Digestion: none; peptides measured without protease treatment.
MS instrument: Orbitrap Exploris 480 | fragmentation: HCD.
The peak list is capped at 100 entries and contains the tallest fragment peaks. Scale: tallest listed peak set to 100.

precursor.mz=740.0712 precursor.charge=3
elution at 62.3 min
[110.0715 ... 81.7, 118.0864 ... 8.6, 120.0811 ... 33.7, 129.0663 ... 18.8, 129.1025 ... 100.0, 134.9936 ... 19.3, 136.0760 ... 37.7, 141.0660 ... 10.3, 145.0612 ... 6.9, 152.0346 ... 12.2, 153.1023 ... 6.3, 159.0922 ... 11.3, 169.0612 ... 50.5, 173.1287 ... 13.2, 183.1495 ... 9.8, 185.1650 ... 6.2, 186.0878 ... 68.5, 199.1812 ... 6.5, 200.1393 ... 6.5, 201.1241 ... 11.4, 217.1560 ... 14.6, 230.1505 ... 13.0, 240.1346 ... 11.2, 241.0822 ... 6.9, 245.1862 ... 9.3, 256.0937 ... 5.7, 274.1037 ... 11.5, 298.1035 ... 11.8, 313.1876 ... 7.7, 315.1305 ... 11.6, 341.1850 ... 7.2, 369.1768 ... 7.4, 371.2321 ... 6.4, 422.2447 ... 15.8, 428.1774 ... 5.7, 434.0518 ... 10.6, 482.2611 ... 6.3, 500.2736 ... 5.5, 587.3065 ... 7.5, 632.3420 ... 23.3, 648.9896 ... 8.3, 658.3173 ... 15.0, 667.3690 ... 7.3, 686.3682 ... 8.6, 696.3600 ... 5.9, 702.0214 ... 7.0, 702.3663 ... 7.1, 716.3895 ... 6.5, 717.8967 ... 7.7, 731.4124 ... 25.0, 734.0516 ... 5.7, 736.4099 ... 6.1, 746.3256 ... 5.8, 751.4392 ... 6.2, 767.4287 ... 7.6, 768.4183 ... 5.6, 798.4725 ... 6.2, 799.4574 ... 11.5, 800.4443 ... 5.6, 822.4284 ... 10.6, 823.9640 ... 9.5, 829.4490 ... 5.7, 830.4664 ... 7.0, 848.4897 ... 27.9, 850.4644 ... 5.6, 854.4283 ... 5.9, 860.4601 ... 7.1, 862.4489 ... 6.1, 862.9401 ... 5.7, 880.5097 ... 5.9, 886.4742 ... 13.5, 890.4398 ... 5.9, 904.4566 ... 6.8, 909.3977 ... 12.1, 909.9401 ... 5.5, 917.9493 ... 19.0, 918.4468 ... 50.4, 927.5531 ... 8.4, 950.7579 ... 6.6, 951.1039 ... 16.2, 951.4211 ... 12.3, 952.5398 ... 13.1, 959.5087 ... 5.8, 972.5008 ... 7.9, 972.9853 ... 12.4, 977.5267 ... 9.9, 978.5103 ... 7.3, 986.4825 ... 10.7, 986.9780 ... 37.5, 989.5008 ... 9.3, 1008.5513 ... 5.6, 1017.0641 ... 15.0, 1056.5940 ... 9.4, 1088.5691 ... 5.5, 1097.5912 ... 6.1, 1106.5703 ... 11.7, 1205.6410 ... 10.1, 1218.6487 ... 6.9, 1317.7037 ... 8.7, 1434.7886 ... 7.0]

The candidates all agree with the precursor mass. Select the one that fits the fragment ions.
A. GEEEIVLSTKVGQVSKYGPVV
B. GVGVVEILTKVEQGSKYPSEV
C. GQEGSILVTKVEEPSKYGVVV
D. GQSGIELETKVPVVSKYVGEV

GQEGSILVTKVEEPSKYGVVV, listed as C. Count of matched b and y ions: 4 for A, 2 for B, 17 for C and 5 for D.

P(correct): 0.99
Ions assigned:
- y1, 118.0864
- Imm-Y, 136.0760
- b2-NH3, 169.0612
- b2, 186.0878
- y2, 217.1560
- internal EGS-H2O, 256.0937
- internal EGS, 274.1037
- b3-NH3, 298.1035
- internal PSK, 313.1876
- b3, 315.1305
- internal GSIL, 371.2321
- internal PSKYGV, 632.3420
- y12^2+, 667.3690
- y13^2+, 717.8967
- y7, 751.4392
- y14^2+, 767.4287
- y15^2+, 823.9640
- y8-H2O, 830.4664
- y8, 848.4897
- y16^2+, 880.5097
- y18^2+, 952.5398
- y9-H2O, 959.5087
- y9, 977.5267
- y19-NH3^2+, 1008.5513
- y19^2+, 1017.0641
- y10-H2O, 1088.5691
- y10, 1106.5703
- y11, 1205.6410
- y13, 1434.7886